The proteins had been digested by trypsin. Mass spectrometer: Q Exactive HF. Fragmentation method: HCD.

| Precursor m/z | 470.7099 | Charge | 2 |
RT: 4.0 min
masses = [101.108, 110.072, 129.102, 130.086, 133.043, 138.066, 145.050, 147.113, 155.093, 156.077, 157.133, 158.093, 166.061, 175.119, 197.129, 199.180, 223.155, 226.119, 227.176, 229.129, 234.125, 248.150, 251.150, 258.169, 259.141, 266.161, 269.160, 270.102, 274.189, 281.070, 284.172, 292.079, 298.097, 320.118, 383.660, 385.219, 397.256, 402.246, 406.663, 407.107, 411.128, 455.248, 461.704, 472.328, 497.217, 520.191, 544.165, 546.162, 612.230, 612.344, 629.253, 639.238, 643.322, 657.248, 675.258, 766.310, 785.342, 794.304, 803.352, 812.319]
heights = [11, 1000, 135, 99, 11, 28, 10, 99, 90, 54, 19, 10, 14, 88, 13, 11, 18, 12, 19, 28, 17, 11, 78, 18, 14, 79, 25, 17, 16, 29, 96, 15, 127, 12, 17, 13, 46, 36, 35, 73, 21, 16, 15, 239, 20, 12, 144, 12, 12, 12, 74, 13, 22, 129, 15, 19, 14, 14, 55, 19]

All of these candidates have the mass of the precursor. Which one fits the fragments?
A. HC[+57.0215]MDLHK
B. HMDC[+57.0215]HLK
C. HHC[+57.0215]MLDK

A, i.e. HC[+57.0215]MDLHK. Per candidate, the matched b and y ions number 9 for A, 5 for B and 3 for C.

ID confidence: high
Annotation: 101.108: K immonium, 110.072: H immonium, 129.102: y1-H2O, 130.086: y1-NH3, 133.043: C(cam) immonium, 147.113: y1, 223.155: internal LH-CO, 251.150: internal LH, 266.161: y2-H2O, 270.102: a2, 284.172: y2, 292.079: internal C[+57.0215]M, 298.097: b2, 397.256: y3, 407.107: internal C[+57.0215]MD, 411.128: b3-H2O, 461.704: precursor-H2O²⁺, 497.217: internal MDLH, 520.191: internal C[+57.0215]MDL, 544.165: b4, 629.253: a5, 639.238: b5-H2O, 643.322: y5, 657.248: b5, 766.310: a6, 785.342: y6-H2O, 794.304: b6, 803.352: y6